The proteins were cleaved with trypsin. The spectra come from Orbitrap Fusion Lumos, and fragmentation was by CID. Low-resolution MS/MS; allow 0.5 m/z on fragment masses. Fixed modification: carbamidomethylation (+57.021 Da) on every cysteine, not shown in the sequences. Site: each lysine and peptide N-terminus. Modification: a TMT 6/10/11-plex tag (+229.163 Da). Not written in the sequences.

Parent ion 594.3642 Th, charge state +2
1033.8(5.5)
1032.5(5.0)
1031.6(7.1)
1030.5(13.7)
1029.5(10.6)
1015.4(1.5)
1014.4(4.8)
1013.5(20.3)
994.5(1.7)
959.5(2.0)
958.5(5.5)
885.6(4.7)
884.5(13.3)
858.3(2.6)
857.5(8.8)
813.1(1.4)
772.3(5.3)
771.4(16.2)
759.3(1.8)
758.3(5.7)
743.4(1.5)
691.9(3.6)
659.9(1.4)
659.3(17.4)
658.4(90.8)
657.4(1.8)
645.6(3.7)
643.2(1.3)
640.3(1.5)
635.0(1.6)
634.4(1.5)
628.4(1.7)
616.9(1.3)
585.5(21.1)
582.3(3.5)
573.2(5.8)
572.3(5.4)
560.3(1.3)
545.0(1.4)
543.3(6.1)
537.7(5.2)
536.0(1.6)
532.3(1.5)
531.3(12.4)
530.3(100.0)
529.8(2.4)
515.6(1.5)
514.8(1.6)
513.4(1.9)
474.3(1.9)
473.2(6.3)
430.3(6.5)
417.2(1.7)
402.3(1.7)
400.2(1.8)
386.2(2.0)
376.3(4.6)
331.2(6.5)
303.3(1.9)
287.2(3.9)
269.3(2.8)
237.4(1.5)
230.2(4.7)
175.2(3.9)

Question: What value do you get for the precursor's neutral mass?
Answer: 1186.714 Da, obtained as 2 × (m/z − 1.00728).

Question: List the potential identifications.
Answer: TVIDLLER
Confidence: confident, 99%

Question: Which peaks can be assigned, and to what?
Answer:
- y4, 530.3
- b4, 658.4
- precursor-H2O(2+), 585.5
- b7, 1013.5
- b4+i, 659.3
- b5, 771.4
- b6, 884.5
- y4+i, 531.3
- y7, 857.5
- b1, 331.2
- b2, 430.3
- b3, 543.3
- y6, 758.3
- b5+i, 772.3
- b7+i, 1014.4
- b6+i, 885.6
- y1, 175.2
- y7+i, 858.3
- y6+i, 759.3
- y3, 417.2

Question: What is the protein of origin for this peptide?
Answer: Radical SAM core domain-containing protein (PCC_0548, B1X4W0), residues 499 to 506.

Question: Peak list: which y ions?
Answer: y1, y3, y4, y6 and y7.

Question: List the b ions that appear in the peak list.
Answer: b1, b2, b3, b4, b5, b6 and b7.

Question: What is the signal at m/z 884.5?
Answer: The ion at m/z 884.5 is b6, corresponding to the first 6 residues (TVIDLL), charge 1+.